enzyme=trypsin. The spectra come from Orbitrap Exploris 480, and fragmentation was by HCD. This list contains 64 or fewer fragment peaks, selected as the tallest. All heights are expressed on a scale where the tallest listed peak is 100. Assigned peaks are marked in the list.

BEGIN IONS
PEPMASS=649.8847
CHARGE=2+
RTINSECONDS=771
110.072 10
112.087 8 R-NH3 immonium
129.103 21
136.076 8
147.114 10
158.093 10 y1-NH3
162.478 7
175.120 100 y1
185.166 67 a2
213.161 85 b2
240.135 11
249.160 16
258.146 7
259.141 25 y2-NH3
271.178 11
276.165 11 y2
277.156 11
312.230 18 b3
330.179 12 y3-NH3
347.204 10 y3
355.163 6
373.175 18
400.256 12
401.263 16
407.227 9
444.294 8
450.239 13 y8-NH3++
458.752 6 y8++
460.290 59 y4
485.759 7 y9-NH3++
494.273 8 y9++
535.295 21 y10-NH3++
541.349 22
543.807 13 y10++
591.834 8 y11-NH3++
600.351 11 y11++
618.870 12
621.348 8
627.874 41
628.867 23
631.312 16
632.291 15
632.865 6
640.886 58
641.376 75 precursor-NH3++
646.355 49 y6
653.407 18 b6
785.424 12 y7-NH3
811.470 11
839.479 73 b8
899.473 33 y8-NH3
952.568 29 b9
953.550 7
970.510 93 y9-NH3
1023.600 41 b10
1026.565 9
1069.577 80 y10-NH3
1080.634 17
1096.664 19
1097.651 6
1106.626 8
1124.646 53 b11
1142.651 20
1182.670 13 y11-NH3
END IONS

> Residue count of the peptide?
12 residues in total.

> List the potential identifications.
VLVANRGEIATR 99%

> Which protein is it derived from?
biotin carboxylase (DVU_2226, Q729X1, Nitratidesulfovibrio vulgaris), residues 8 to 19.

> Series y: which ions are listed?
y1, y2, y3, y4, y6, y8, y9, y10 and y11.

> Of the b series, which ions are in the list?
b2, b3, b6, b8, b9, b10 and b11.

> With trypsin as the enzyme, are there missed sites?
1; cleavage was missed after R6.